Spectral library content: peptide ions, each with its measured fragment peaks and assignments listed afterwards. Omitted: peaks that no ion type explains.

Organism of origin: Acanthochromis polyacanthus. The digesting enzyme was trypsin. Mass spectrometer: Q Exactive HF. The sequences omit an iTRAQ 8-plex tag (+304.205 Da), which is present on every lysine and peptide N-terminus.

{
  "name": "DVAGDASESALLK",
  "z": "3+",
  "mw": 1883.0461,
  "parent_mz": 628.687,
  "msms": {"102.0553": [26, "imm(E)"],"141.0663": [5, "int AS-H2O"],"159.0767": [16, "int AS"],"173.0560": [4, "int GD"],"189.0875": [5, "int SE-CO"],"199.0715": [33, "int SE-H2O"],"217.0818": [7, "int SE"],"244.0921": [5, "int AGD"],"305.2108": [23, "whole tag"],"420.2372": [23, "b1"],"451.3149": [100, "y1"],"519.3064": [29, "b2"],"564.3985": [67, "y2"],"590.3440": [24, "b3"],"647.3607": [4, "b4"],"677.4840": [30, "y3"],"748.5117": [6, "y4"],"762.3917": [55, "b5"],"833.4279": [47, "b6"],"835.5638": [5, "y5"],"902.4460": [17, "b7-H2O"],"920.4562": [15, "b7"],"1118.5145": [15, "b9-H2O"],"1207.5637": [5, "b10"]}
}
Est. probability: 99%

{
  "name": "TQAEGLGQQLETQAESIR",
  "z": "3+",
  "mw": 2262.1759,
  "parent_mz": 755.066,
  "msms": {"101.0713": [37, "imm(Q)"],"102.0557": [17, "imm(E)"],"143.1187": [8, "int GL-CO"],"158.0933": [8, "y1-NH3"],"169.0616": [9, "int EG-H2O"],"171.1129": [9, "int GL"],"175.1193": [80, "y1"],"186.0873": [61, "int GQ"],"187.0716": [7, "int EG"],"230.1143": [7, "int TQ"],"240.0980": [7, "int AEG-H2O"],"243.1331": [13, "int LE"],"257.1250": [9, "int QQ"],"258.1095": [6, "int AEG"],"288.1194": [4, "int AES"],"288.2028": [14, "y2"],"299.1695": [6, "int LGQ"],"305.2113": [7, "whole tag"],"314.1471": [17, "int GQQ"],"375.2358": [49, "y3"],"406.2591": [17, "b1"],"504.2761": [24, "y4"],"516.3069": [5, "b2-H2O"],"534.3170": [41, "b2"],"575.3151": [55, "y5"],"605.3608": [28, "b3"],"686.3571": [6, "y6-NH3"],"703.3782": [30, "y6"],"734.3963": [46, "b4"],"791.4168": [100, "b5"],"804.4221": [70, "y7"],"876.5103": [16, "a6"],"904.5039": [67, "b6"],"915.4593": [9, "y8-H2O"],"933.4629": [88, "y8"],"961.5309": [32, "b7"],"1046.5466": [60, "y9"],"1089.5891": [27, "b8"],"1157.5942": [14, "y10-NH3"],"1174.6041": [19, "y10"],"1217.6476": [16, "b9"],"1359.6948": [5, "y12"]}
}
Est. probability: 99%